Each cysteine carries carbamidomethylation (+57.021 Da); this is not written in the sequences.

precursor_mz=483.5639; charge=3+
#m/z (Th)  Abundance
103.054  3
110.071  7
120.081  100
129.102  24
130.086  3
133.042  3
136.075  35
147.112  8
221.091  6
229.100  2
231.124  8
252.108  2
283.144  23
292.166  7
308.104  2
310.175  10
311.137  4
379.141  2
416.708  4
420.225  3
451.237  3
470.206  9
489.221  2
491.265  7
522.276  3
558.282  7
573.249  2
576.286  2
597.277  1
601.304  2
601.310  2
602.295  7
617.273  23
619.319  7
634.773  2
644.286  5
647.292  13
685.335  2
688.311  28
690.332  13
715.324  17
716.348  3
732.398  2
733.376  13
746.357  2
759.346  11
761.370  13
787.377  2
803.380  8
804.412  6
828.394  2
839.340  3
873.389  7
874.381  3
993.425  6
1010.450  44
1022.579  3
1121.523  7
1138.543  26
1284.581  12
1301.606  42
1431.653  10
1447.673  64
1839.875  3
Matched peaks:
  110.071 imm. H
  120.081 imm. F
  129.102 y1-H2O
  130.086 y1-NH3
  133.042 imm. C(cam)
  136.075 imm. Y
  147.112 y1
  252.108 internal HN
  283.144 a2
  292.166 y2-H2O
  308.104 internal FC
  310.175 y2
  311.137 b2
  379.141 internal AFC
  416.708 b7²⁺
  451.237 internal KHNA
  470.206 y3
  558.282 b4-H2O
  576.286 b4
  617.273 y4
  688.311 y5
  690.332 b5
  733.376 a6
  759.346 y6
  761.370 b6
  873.389 y7
  993.425 y8-NH3
  1010.450 y8
  1121.523 y9-NH3
  1138.543 y9
  1301.606 y10
Interpretation: FYKHNAAFCYK
Reliability: 0.99
Molecular formula: C69H93N17O16S; Intensity explained: 69%; Protein match: Sorbitol dehydrogenase (SORD, Q00796); Position in protein: 132-142; Organism: Homo sapiens; Residues the ladder does not order: none

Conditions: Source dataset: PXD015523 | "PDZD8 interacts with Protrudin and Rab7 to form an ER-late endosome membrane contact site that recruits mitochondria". Derived from Homo sapiens. The digestion used trypsin. Spectra from Q Exactive Plus. These are deconvoluted peaks, so an ion of higher charge, the precursor included, can appear at its 1+ m/z.